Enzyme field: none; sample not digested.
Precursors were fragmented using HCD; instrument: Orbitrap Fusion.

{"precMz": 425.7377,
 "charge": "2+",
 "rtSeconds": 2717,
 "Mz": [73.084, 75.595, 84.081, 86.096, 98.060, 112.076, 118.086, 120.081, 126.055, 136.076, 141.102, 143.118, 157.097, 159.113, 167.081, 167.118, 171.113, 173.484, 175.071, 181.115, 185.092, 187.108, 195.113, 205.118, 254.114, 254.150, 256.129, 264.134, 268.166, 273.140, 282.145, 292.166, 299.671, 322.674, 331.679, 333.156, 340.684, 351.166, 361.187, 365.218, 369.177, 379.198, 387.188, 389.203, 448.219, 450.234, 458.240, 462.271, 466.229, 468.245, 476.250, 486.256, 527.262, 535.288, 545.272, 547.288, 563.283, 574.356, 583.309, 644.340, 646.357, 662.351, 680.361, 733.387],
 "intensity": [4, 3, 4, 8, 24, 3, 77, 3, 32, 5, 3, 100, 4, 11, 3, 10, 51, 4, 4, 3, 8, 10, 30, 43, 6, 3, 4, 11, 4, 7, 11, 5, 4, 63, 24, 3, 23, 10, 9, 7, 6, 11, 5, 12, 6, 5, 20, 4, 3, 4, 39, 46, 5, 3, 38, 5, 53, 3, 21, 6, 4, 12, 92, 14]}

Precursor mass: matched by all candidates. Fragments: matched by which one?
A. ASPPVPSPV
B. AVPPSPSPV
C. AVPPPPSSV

Best fit: C

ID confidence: 99%
Explained peaks: y1 at 118.086 | y2 at 205.118 | y4 at 389.203 | y5 at 486.256 | y6 at 583.309 | y7 at 680.361 | b2 at 171.113 | b3 at 268.166 | b4 at 365.218 | b5 at 462.271 | b7 at 646.357 | b8 at 733.387 | y2-H2O at 187.108 | y5-H2O at 468.245 | y7-H2O at 662.351 | a2 at 143.118 | int(PS-CO) at 157.097 | int(PS-H2O) at 167.081 | int(PP-CO) at 167.118 | int(SS) at 175.071 | int(PS) at 185.092 | int(PP) at 195.113 | int(PPS-H2O) at 264.134 | int(PPS) at 282.145 | int(PPP) at 292.166 | int(PPSS) at 369.177 | int(PPPS) at 379.198 | int(PPPSS) at 466.229 | int(PPPPS) at 476.250 | int(PPPPSS) at 563.283